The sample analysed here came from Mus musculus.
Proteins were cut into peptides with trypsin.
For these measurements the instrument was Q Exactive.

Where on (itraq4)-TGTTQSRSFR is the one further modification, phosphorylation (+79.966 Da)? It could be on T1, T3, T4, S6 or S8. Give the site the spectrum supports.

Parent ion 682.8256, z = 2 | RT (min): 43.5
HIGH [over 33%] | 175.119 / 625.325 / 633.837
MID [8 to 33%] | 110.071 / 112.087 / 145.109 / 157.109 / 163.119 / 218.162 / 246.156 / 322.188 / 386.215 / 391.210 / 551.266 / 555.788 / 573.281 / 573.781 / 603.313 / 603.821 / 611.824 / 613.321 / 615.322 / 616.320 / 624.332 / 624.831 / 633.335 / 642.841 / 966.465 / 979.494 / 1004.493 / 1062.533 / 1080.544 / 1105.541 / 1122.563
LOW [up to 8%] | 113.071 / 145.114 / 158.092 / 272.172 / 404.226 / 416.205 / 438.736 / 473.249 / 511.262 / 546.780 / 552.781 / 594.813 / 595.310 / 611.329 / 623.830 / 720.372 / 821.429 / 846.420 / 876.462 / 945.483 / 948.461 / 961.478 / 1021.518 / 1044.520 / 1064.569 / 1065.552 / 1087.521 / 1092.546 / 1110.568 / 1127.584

The observation of b7²⁺ at 438.736, b6 at 720.372 and b7 at 876.462 is consistent with S8 and inconsistent with S6. There is a fit between b5 at 633.335, b6 at 720.372 and b7 at 876.462 and S8, and none between b5 at 633.335, b6 at 720.372 and b7 at 876.462 and T4. b3 at 404.226, b5 at 633.335 and b6 at 720.372: consistent with S8, not with T3. Assigned site S8: (itraq4)-TGTTQSRS(ph)FR.

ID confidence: 0.99
Annotated peaks: 175.119 y1, 322.188 y2, 246.156 b1, 404.226 b3, 633.335 b5, 720.372 b6, 876.462 b7, 438.736 b7²⁺, 157.109 y1-H2O, 158.092 y1-NH3, 391.210 y3-H3PO4, 1021.518 y9-H3PO4, 511.262 y9-H3PO4²⁺, 386.215 b3-H2O, 615.322 b5-H2O, 945.483 b8-H3PO4, 473.249 b8-H3PO4²⁺, 1092.546 b9-H3PO4, 546.780 b9-H3PO4²⁺, 218.162 a1, 633.837 precursor-H3PO4²⁺, 112.087 imm R-NH3, 145.109 cleaved tag